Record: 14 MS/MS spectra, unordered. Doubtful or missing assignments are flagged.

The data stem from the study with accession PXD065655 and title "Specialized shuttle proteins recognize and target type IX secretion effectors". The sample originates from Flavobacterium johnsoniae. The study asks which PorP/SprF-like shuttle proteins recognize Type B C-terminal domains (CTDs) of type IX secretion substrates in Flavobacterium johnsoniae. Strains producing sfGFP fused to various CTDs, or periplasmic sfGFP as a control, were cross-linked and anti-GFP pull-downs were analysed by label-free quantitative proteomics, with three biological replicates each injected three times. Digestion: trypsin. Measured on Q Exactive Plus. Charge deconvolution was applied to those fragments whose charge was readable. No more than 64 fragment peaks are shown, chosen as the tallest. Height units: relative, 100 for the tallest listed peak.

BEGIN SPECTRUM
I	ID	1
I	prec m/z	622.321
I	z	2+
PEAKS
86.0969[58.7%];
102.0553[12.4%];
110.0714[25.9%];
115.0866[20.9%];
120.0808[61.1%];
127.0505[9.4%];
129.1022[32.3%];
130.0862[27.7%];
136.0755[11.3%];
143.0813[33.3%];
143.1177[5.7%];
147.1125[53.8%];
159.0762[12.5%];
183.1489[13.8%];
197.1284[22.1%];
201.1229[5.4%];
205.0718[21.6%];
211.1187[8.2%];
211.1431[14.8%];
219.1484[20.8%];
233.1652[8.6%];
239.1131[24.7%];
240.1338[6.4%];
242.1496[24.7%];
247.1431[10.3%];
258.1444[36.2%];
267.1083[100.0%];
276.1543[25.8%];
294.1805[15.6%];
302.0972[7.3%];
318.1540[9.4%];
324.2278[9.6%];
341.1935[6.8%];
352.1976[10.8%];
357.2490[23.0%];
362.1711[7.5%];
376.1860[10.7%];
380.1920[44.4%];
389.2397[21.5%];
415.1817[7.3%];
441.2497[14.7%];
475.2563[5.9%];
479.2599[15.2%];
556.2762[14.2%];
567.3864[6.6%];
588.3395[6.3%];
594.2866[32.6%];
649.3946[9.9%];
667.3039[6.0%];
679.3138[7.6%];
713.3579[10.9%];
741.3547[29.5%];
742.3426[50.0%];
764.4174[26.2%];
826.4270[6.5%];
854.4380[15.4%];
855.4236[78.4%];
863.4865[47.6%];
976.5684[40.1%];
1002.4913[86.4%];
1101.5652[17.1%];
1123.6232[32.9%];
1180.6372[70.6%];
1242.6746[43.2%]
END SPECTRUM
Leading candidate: AAVFLE[Carbamidomethyl]DFFK 75%
Measured neutral mass: 1242.627 Da
Annotation:
86.10  immonium L/I
115.09  a2
120.08  immonium F
129.10  y1-H2O
130.09  y1-NH3
143.08  b2
147.11  y1
242.15  b3
294.18  y2
415.18  int(LE[Carbamidomethyl]D)
441.25  y3
556.28  y4
742.34  y5
855.42  y6
1002.49  y7
1101.57  y8

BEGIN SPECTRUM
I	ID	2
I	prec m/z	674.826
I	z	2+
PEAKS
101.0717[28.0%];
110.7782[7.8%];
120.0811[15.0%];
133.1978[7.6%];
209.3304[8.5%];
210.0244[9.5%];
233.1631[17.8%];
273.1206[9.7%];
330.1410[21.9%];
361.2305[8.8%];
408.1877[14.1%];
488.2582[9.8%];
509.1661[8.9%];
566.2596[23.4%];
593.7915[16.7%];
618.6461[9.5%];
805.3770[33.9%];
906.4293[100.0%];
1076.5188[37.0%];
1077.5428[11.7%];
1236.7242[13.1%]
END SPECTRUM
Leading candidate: no peptide assigned
Measured neutral mass: 1347.637 Da

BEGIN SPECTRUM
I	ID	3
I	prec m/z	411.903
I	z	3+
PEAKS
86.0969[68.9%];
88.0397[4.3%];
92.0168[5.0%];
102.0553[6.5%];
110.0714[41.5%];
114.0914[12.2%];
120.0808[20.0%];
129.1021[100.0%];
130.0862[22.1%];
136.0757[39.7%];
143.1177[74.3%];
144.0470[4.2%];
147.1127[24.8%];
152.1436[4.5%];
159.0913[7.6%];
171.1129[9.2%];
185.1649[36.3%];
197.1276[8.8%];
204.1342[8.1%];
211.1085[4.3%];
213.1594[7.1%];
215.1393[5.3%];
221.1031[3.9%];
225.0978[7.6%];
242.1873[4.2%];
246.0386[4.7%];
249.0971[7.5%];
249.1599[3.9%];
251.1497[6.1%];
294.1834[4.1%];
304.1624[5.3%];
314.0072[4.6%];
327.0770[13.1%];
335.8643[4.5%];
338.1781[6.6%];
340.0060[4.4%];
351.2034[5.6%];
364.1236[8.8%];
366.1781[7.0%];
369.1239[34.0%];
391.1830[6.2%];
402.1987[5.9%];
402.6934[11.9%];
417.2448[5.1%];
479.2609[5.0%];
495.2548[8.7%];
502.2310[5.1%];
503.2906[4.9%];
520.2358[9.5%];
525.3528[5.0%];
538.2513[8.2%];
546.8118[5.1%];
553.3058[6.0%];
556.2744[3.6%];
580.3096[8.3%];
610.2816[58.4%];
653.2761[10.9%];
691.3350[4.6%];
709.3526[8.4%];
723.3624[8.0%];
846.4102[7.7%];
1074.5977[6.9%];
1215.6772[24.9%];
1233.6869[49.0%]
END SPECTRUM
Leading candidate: [Formyl]-ISHLTEHLKK 55%; else IS[Formyl]HLTEHLKK 20%
The fragments leave the site open.
Measured neutral mass: 1232.687 Da
Annotation, taking the likeliest candidate:
86.10  immonium L/I
102.06  immonium E
110.07  immonium H
114.09  a1
129.10  y1-H2O
130.09  y1-NH3
147.11  y1
211.11  b2-H2O
335.86  y8+++
366.18  b3
479.26  b4
503.29  y8++
525.35  y4
546.81  y9++
580.31  b5
691.34  b6-H2O
709.35  b6
846.41  b7
1074.60  y9-H2O

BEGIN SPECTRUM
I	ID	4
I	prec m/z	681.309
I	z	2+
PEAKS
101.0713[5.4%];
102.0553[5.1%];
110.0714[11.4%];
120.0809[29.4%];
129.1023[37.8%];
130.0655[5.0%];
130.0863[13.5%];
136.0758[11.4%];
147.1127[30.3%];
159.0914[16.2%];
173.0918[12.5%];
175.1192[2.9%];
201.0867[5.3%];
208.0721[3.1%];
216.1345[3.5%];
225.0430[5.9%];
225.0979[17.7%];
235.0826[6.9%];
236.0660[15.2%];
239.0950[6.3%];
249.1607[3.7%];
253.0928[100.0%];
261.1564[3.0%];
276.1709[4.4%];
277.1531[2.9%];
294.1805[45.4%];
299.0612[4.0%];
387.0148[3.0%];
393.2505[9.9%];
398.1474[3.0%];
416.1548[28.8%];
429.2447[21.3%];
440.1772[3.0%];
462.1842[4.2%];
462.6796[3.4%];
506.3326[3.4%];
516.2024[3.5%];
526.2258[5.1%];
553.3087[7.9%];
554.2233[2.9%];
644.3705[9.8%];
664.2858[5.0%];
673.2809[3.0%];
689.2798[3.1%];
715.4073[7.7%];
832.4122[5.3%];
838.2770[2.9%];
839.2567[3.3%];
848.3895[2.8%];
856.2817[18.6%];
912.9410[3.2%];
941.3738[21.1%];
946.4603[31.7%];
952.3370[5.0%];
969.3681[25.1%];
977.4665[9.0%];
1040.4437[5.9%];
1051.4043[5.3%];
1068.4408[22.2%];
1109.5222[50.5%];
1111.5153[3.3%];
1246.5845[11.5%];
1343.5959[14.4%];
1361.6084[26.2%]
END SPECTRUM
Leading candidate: DHYNNN[Ammonia-loss]DIVFK 30%; else DHYNN[Ammonia-loss]NDIVFK 30%; else DHYN[Ammonia-loss]NNDIVFK 10%
The fragments leave the site open.
Measured neutral mass: 1360.603 Da
Annotation, taking the likeliest candidate:
110.07  immonium H
120.08  immonium F
129.10  y1-H2O
130.09  y1-NH3
136.08  immonium Y
147.11  y1
225.10  a2
235.08  b2-H2O
253.09  b2
276.17  y2-H2O
277.15  y2-NH3
294.18  y2
393.25  y3
398.15  b3-H2O
416.15  b3
440.18  int(NN[Ammonia-loss]DI)
506.33  y4
832.41  y7
838.28  b7-H2O
839.26  b7-NH3
856.28  b7
941.37  a8
946.46  y8
952.34  b8-NH3
969.37  b8
1040.44  a9
1051.40  b9-NH3
1068.44  b9
1109.52  y9
1246.58  y10
1361.61  precursor

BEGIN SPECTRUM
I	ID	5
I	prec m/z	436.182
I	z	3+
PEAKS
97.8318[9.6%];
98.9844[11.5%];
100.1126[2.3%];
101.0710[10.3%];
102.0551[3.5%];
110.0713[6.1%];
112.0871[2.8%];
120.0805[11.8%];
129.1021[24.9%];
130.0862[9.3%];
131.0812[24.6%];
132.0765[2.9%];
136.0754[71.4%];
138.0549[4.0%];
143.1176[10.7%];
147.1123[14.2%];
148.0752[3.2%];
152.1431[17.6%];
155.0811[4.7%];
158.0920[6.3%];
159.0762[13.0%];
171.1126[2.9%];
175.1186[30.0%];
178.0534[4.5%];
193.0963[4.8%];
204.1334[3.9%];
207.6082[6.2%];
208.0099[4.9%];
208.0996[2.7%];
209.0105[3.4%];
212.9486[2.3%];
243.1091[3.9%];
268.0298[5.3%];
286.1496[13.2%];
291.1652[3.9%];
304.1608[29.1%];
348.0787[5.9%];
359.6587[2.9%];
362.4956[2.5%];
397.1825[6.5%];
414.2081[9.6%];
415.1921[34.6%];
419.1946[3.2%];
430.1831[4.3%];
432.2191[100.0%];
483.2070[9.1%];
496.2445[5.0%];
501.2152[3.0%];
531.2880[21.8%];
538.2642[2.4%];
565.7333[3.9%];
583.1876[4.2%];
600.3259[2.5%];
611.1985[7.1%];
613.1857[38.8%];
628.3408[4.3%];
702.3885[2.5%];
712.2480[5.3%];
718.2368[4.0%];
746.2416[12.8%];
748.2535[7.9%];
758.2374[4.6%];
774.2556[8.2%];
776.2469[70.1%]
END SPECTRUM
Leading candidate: SAM[Oxidation]PEGYVQER and an aluminium ion in place of three protons (+23.958 Da), position not fixed by the fragments 90%
Protein match: Green fluorescent protein (GFP, P42212) | Protein positions: 86-96 | Organism: Aequorea victoria | Measured neutral mass: 1305.524 Da
Annotation:
101.07  immonium Q
102.06  immonium E
112.09  immonium R-NH3
131.08  a2
136.08  immonium Y
158.09  y1-NH3
159.08  b2
175.12  y1
207.61  y3-H2O++
208.10  y3-NH3++
286.15  y2-H2O
304.16  y2
414.21  y3-H2O
415.19  y3-NH3
432.22  y3
501.22  y8++
531.29  y4
565.73  y9-H2O++
613.19  b6
712.25  b7-CH4SO
748.25  a7
758.24  b7-H2O
776.25  b7

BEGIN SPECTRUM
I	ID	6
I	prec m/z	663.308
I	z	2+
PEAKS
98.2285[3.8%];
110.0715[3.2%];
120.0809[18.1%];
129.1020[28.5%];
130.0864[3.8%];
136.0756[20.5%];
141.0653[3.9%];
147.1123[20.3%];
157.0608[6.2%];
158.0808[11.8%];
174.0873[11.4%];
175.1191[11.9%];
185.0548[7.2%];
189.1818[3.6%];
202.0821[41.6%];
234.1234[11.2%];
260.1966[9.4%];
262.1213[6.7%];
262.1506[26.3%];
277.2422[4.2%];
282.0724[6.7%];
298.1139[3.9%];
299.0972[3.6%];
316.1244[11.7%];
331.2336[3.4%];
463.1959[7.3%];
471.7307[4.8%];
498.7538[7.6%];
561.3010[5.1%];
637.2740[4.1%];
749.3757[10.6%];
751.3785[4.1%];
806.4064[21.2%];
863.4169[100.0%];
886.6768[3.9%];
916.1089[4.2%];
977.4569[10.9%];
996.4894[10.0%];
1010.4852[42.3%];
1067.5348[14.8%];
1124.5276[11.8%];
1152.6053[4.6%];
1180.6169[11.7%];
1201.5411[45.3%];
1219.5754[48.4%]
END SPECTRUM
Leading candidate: NSNFGGSTS[Formyl]AISR 80%
Measured neutral mass: 1324.601 Da
Annotation:
120.08  immonium F
174.09  a2
175.12  y1
185.05  b2-NH3
202.08  b2
262.15  y2
298.11  b3-H2O
299.10  b3-NH3
316.12  b3
463.20  b4
561.30  y5
749.38  y7
806.41  y8
863.42  y9
1010.49  y10
1124.53  y11

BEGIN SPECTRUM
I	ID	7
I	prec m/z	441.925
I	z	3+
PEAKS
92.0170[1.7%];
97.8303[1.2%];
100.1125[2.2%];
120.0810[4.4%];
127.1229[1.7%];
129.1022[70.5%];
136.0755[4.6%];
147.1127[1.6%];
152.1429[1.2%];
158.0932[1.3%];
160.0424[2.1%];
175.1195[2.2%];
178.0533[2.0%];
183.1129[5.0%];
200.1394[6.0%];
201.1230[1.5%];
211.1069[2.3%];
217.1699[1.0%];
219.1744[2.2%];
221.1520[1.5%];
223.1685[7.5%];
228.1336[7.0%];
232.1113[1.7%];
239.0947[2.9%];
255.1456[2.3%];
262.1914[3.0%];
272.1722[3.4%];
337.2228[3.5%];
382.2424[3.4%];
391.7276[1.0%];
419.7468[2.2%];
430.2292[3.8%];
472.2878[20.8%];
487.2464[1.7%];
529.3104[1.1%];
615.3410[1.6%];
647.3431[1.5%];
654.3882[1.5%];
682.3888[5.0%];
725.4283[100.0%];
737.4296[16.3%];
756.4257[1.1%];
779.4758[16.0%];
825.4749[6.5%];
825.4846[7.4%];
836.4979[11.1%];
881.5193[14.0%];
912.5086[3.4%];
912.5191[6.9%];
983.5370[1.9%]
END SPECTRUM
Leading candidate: INLASPLKPGE[Carbamidomethyl]K 25%; else INLASPLK[Carbamidomethyl]PGEK 15%
The fragments leave the site open.
Measured neutral mass: 1322.753 Da
Annotation, taking the likeliest candidate:
129.10  y1-H2O
147.11  y1
200.14  a2
211.11  b2-NH3
228.13  b2
487.25  y4
615.34  y5
825.48  y7
912.52  y8
983.54  y9

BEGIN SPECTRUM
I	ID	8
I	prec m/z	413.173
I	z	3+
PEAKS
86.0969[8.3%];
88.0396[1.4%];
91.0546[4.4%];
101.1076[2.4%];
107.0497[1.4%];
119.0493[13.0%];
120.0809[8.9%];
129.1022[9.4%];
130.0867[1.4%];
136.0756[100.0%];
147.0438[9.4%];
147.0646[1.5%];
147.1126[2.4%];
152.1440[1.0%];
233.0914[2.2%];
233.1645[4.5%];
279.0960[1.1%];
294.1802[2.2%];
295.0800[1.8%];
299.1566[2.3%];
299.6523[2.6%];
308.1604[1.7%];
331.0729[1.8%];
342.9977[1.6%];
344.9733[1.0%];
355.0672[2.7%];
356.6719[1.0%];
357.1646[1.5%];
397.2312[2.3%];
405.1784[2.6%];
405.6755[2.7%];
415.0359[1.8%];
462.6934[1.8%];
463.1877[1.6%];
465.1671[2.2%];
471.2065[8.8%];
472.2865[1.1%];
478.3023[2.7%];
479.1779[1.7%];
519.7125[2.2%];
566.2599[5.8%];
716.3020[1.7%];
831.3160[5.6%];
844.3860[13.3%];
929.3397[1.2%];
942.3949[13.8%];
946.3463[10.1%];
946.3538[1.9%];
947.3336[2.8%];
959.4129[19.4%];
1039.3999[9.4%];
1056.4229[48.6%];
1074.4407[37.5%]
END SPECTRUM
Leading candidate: YDDNDVAIFK with a calcium ion in place of two protons (+37.947 Da) (unlocalised) 90%
Protein match: Type IX secretion system membrane protein PorP/SprF (Fjoh_3951, A5FCV6) | Protein positions: 177-186 | Organism: Flavobacterium johnsoniae | Measured neutral mass: 1236.497 Da
Annotation:
86.10  immonium L/I
88.04  immonium D
101.11  immonium K
120.08  immonium F
129.10  y1-H2O
130.09  y1-NH3
136.08  immonium Y
147.11  y1
279.10  b2
294.18  y2
356.67  y6-H2O++
357.16  y6-NH3++
471.21  y8-H2O++
478.30  y4
844.39  y7
942.39  y8-NH3
959.41  y8
1056.42  y9-H2O
1074.44  y9

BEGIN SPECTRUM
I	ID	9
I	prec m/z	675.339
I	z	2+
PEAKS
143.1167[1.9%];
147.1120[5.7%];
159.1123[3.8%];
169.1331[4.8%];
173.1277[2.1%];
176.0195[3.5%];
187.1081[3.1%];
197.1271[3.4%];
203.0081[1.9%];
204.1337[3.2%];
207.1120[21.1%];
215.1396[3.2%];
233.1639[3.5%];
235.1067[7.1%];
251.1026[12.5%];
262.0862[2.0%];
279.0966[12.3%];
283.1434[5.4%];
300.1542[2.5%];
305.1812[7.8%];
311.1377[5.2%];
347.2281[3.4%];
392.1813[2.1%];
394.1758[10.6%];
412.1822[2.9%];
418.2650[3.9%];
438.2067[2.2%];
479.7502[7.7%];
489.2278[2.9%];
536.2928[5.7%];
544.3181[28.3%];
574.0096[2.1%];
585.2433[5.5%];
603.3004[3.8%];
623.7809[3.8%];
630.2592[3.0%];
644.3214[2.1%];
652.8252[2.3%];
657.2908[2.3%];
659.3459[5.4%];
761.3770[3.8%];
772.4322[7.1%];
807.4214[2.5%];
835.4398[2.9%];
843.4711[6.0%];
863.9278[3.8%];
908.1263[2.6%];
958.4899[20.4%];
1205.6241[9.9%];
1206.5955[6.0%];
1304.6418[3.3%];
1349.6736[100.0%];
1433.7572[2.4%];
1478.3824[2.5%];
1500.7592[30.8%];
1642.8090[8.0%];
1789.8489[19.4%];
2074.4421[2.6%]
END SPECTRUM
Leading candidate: DYIDALDPSK[Carbamidomethyl]R 70%
Measured neutral mass: 1348.663 Da
Annotation:
251.10  a2
279.10  b2
300.15  int(IDA)
392.18  b3
479.75  y8++
536.29  y9++
544.32  y4
659.35  y5
772.43  y6
843.47  y7
958.49  y8
1349.67  precursor

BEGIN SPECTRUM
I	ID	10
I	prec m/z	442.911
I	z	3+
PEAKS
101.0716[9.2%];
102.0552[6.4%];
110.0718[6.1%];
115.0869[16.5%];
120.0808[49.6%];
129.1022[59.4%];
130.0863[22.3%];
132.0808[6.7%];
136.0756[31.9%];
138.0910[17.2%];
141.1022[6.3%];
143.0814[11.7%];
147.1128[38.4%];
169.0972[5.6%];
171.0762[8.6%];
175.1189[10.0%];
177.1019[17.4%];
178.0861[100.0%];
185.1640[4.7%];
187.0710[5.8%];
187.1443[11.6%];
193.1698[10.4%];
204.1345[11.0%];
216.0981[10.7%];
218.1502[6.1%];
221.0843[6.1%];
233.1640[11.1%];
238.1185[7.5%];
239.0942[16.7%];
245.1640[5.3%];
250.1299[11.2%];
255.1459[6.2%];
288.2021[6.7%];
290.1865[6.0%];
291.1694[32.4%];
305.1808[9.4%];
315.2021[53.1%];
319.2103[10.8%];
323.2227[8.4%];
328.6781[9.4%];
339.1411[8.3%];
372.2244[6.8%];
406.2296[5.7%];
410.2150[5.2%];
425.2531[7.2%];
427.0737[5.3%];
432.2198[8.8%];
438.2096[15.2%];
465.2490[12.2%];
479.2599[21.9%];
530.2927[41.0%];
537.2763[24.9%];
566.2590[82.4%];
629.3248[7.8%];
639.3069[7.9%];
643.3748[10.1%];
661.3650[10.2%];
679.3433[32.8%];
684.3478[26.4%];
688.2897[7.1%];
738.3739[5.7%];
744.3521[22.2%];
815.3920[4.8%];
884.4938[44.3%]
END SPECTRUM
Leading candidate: [Carbamidomethyl]-GSHVVFISQPAK 35%; else GSH[Carbamidomethyl]VVFISQPAK 35%
The fragments leave the site open.
Measured neutral mass: 1325.711 Da
Annotation, taking the likeliest candidate:
101.07  immonium Q
110.07  immonium H
120.08  immonium F
129.10  y1-H2O
130.09  y1-NH3
147.11  y1
218.15  y2
315.20  y3
339.14  b3
410.22  a4
425.25  y4-H2O
438.21  b4
530.29  y5
537.28  b5
643.37  y6
684.35  b6

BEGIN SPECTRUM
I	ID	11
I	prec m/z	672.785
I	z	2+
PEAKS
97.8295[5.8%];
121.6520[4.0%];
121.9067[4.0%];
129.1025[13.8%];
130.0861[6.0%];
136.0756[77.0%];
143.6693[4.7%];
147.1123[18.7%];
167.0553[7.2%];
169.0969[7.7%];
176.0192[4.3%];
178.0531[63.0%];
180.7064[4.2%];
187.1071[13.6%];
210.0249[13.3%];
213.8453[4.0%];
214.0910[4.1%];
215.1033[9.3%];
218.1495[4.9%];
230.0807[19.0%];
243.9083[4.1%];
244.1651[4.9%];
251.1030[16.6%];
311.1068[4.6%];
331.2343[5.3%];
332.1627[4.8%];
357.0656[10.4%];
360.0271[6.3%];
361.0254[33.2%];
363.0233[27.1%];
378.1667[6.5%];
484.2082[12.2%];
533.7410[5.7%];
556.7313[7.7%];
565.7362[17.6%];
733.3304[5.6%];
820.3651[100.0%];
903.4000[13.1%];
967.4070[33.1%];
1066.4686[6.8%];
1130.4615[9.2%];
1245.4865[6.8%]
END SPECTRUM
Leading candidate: VDYM[Oxidation]SDDD[Carbamidomethyl]LAK 25%; else VDYM[Oxidation]SDD[Carbamidomethyl]DLAK 25%; else VDYM[Oxidation]SD[Carbamidomethyl]DDLAK 25%
The fragments leave the site open.
Measured neutral mass: 1343.555 Da
Annotation, taking the likeliest candidate:
129.10  y1-H2O
130.09  y1-NH3
136.08  immonium Y
147.11  y1
187.11  a2
215.10  b2
218.15  y2
311.11  int(YM[Oxidation])
331.23  y3
378.17  b3
484.21  y8++
533.74  y9-CH4SO++
556.73  y9-H2O++
565.74  y9++
733.33  y6
820.37  y7
903.40  y8-CH4SO
967.41  y8
1066.47  y9-CH4SO
1130.46  y9
1245.49  y10

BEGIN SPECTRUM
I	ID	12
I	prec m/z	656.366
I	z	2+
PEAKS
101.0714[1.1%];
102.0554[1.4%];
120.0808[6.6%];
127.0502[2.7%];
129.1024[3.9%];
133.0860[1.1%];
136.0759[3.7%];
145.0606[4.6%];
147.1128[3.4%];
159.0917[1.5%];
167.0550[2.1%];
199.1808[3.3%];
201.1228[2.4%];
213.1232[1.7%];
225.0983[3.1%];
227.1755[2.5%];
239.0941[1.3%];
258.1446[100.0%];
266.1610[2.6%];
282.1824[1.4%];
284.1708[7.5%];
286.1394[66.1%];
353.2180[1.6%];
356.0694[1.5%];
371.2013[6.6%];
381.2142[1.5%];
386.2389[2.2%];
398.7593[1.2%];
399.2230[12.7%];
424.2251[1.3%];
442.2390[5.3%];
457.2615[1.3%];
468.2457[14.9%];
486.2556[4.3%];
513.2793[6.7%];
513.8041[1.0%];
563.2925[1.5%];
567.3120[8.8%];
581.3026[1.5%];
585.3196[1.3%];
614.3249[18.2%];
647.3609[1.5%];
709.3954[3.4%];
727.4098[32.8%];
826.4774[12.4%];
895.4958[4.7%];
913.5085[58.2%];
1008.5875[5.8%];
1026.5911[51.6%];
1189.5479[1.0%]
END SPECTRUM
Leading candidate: D[Carbamidomethyl]LLSVLTAASHK 40%; else [Carbamidomethyl]-DLLSVLTAASHK 30%
The fragments leave the site open.
Measured neutral mass: 1310.717 Da
Annotation, taking the likeliest candidate:
129.10  y1-H2O
145.06  a1
147.11  y1
199.18  int(LL-CO)
201.12  int(LS)
225.10  int(SH)
227.18  int(LL)
258.14  a2
266.16  y2-H2O
284.17  y2
286.14  b2
371.20  y3
381.21  b3-H2O
399.22  b3
424.23  y4-H2O
442.24  y4
457.26  y9++
468.25  b4-H2O
486.26  b4
513.28  y5
513.80  y10++
567.31  b5-H2O
585.32  b5
614.32  y6
647.36  precursor-H2O++
709.40  y7-H2O
727.41  y7
826.48  y8
895.50  y9-H2O
913.51  y9
1008.59  y10-H2O
1026.59  y10

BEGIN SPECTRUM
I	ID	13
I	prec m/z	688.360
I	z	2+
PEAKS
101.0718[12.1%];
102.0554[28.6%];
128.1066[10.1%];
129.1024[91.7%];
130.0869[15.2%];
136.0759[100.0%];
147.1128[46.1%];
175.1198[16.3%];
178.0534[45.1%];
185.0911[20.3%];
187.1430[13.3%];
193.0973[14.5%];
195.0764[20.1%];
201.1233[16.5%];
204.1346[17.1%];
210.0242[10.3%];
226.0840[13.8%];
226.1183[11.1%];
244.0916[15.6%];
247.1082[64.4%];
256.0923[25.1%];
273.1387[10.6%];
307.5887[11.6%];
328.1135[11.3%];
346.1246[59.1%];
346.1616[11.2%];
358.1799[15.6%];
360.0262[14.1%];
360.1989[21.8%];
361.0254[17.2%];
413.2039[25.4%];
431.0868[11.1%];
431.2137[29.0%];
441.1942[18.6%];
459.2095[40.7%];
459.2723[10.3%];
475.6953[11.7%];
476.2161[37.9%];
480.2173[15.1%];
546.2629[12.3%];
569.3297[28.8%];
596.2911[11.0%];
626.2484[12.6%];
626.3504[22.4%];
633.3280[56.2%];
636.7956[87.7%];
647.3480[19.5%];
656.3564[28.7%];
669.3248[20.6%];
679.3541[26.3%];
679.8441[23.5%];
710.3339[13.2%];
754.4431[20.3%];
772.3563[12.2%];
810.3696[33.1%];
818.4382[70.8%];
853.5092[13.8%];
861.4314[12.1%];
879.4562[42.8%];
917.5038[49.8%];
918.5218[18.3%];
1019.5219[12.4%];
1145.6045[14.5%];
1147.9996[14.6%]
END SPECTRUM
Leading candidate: ETDIVK[Carbamidomethyl]PLM[Oxidation]EK 55%; else ETDIVKPLM[Oxidation]E[Carbamidomethyl]K 20%
The fragments leave the site open.
Measured neutral mass: 1374.705 Da
Annotation, taking the likeliest candidate:
102.06  a1
129.10  y1-H2O
130.09  y1-NH3
147.11  y1
328.11  b3-H2O
346.12  b3
358.18  int(PLM[Oxidation])
431.21  a4
441.19  b4-H2O
459.21  b4
569.33  y5-CH4SO
633.33  y5
679.35  precursor-H2O++
679.84  precursor-NH3++
754.44  y6-CH4SO
818.44  y6
853.51  y7-CH4SO
917.50  y7

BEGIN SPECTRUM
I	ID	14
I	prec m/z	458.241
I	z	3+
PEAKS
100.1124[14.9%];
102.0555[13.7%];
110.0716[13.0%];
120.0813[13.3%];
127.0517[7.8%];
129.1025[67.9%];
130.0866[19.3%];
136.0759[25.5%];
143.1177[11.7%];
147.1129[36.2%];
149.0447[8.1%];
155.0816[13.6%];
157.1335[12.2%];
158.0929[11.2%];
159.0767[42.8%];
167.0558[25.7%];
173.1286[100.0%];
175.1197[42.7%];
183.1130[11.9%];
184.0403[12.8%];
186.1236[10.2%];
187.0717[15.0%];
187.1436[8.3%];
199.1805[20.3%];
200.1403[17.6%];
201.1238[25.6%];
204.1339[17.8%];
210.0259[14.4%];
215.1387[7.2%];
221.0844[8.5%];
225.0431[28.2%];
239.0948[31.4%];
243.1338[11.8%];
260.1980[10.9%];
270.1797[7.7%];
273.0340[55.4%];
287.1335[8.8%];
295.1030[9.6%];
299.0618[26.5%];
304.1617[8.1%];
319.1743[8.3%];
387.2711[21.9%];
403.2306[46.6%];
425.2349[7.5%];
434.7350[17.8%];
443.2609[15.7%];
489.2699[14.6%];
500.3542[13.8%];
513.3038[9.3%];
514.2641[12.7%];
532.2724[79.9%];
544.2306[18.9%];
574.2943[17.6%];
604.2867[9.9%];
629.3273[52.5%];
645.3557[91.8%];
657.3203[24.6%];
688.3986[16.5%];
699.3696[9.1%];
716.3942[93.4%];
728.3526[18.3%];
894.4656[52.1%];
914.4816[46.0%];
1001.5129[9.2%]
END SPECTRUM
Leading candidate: DAGKD[Carbamidomethyl]IALEVER 65%; else DAGK[Carbamidomethyl]DIALEVER 5%
The fragments leave the site open.
Measured neutral mass: 1371.701 Da
Annotation, taking the likeliest candidate:
102.06  immonium E
158.09  y1-NH3
159.08  a2
175.12  y1
187.07  b2
287.13  y2-NH3
304.16  y2
403.23  y3
514.26  y4-H2O
532.27  y4
544.23  b5
629.33  a6
645.36  y5
657.32  b6
699.37  y6-NH3
716.39  y6
728.35  b7